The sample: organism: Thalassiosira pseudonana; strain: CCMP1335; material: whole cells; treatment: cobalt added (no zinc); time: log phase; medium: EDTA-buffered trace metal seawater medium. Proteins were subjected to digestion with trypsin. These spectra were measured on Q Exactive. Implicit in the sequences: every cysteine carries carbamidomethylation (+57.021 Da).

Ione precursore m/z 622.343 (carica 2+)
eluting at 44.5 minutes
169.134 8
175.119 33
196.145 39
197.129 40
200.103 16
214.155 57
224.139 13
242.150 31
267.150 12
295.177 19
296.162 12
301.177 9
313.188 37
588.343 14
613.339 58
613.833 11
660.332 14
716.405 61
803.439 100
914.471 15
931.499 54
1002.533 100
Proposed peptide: QLAQSGAVNSLR
Confidence: high
Mods: none
Chemical formula: C51H90N18O18
Theoretical neutral mass: 1242.6680 Da
Intensity explained: 84%
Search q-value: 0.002
Measured neutral mass: 1242.671 Da
Stretches of unproven order: Q1-L2, G6-A7, V8-L11
What each peak is: 175.119 (y1), 588.343 (y5), 716.405 (y7), 803.439 (y8), 931.499 (y9), 1002.533 (y10), 242.150 (b2), 313.188 (b3), 914.471 (y9-NH3), 224.139 (b2-H2O), 295.177 (b3-H2O), 296.162 (b3-NH3), 214.155 (a2), 613.339 (precursor-H2O++), 613.833 (precursor-NH3++), 200.103 (internal AQ)